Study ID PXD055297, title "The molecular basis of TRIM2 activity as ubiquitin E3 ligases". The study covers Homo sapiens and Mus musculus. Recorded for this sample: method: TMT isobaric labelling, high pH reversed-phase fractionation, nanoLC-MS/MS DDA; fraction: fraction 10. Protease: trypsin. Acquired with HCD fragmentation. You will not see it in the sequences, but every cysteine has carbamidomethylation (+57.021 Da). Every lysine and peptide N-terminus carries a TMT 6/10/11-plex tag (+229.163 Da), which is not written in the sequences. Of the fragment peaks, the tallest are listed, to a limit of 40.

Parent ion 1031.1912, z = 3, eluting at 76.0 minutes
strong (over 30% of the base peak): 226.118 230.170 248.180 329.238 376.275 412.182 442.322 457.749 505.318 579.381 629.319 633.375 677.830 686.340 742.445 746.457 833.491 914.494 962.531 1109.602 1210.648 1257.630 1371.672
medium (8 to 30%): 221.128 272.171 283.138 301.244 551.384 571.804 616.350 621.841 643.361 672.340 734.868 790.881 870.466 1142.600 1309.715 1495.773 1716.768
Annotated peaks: 226.118: internal-PQ, 230.170: tag ion, 283.138: internal-PQG, 301.244: a(1), 329.238: b(1), 376.275: y(1), 412.182: internal-PQGE, 442.322: b(2), 457.749: b(6)²⁺, 505.318: y(2), 551.384: a(3), 571.804: b(8)²⁺, 579.381: b(3), 616.350: y(3)-NH3, 629.319: b(9)²⁺, 633.375: y(3), 677.830: b(10)-NH3²⁺, 686.340: b(10)²⁺, 734.868: b(11)²⁺, 742.445: b(4), 746.457: y(4), 833.491: y(5), 914.494: b(6), 962.531: y(6), 1109.602: y(7), 1142.600: b(8), 1210.648: y(8), 1257.630: b(9), 1309.715: y(9), 1371.672: b(10), 1495.773: y(11)
Best match: VLHYGDLDDNPQGEVTFESLQEK (very high, 99%)
Modifications: only the fixed ones
Explained intensity: 86%
Cleavages seen: 19 of 22
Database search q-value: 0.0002
Measured neutral mass: 3090.552 Da
Order not shown by the fragments: G5-D6, L7-D8, G13-E14